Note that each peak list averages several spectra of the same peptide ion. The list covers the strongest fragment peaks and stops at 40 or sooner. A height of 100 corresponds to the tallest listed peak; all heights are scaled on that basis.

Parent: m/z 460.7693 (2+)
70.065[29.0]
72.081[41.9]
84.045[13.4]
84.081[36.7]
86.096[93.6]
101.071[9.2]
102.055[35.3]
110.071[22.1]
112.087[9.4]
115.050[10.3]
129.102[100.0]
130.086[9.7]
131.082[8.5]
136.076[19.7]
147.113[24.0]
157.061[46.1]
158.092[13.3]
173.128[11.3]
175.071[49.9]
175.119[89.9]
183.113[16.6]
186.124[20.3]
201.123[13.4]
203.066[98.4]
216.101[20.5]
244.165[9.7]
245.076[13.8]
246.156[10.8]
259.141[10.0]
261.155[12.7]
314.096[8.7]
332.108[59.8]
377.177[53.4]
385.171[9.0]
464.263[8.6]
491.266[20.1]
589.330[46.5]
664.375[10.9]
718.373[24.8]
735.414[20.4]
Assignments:
mz,ion
72.081,immonium V
84.081,immonium K-NH3
112.087,immonium R-NH3
158.092,y1-NH3
175.119,y1
186.124,b2
246.156,y2
464.263,y4
664.375,y6
735.414,y7
Assignment: GKATVAFAR
Reliability: 0.99
Modified residues: none | Explained intensity: 23% | Cleavages seen: 5 of 8 | Taxon: Escherichia coli | Stretches of unproven order: G1-K2, T4-V5, A6-F7

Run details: The sample was prepared from Escherichia coli. Fragmentation was done with HCD.